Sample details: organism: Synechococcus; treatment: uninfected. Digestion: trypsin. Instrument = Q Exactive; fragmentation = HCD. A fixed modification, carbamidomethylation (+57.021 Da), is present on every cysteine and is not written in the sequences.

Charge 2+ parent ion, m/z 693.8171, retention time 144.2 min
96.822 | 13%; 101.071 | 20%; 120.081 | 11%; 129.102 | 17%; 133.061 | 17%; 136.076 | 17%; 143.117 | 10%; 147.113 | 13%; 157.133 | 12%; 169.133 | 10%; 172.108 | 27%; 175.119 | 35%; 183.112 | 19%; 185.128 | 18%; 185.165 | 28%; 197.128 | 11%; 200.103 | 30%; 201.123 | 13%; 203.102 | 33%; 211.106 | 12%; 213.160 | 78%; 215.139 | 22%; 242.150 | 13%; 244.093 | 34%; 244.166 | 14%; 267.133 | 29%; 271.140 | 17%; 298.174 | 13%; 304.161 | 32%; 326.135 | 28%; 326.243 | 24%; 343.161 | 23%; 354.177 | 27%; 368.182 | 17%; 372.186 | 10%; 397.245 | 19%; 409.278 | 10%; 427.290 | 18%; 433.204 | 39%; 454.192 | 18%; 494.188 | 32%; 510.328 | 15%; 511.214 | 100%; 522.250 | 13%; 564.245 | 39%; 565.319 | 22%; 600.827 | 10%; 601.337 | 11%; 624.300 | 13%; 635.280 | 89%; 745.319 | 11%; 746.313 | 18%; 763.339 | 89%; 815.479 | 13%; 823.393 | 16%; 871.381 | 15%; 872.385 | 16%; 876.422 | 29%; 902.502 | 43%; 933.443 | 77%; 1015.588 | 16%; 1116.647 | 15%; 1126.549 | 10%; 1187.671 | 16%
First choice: [Gln->pyro-Glu]-QVDQGLQAMEER (secure)
Mods: cyclisation to pyroglutamate on the N-terminus
Monoisotopic mass: 1385.6245 Da
Precursor error: -3.5 ppm
Explained intensity: 54%
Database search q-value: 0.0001
Interpreted peaks:
96.822 | 13% ?; 101.071 | 20% immonium Q; 120.081 | 11% ?; 129.102 | 17% ?; 133.061 | 17% ?; 136.076 | 17% ?; 143.117 | 10% ?; 147.113 | 13% ?; 157.133 | 12% ?; 169.133 | 10% ?; 172.108 | 27% int. QA-CO; 175.119 | 35% y1; 183.112 | 19% a2; 185.128 | 18% ?; 185.165 | 28% ?; 197.128 | 11% ?; 200.103 | 30% int. QA; 201.123 | 13% ?; 203.102 | 33% ?; 211.106 | 12% b2; 213.160 | 78% ?; 215.139 | 22% ?; 242.150 | 13% int. LQ; 244.093 | 34% int. DQ; 244.166 | 14% ?; 267.133 | 29% ?; 271.140 | 17% ?; 298.174 | 13% ?; 304.161 | 32% y2; 326.135 | 28% b3; 326.243 | 24% ?; 343.161 | 23% int. VDQ; 354.177 | 27% ?; 368.182 | 17% ?; 372.186 | 10% ?; 397.245 | 19% ?; 409.278 | 10% ?; 427.290 | 18% ?; 433.204 | 39% y3; 454.192 | 18% b4; 494.188 | 32% b5-NH3; 510.328 | 15% ?; 511.214 | 100% b5; 522.250 | 13% y9-H2O^2; 564.245 | 39% y4; 565.319 | 22% ?; 600.827 | 10% ?; 601.337 | 11% ?; 624.300 | 13% b6; 635.280 | 89% y5; 745.319 | 11% ?; 746.313 | 18% y6-NH3; 763.339 | 89% y6; 815.479 | 13% ?; 823.393 | 16% b8; 871.381 | 15% ?; 872.385 | 16% ?; 876.422 | 29% y7; 902.502 | 43% ?; 933.443 | 77% y8; 1015.588 | 16% ?; 1116.647 | 15% ?; 1126.549 | 10% ?; 1187.671 | 16% ?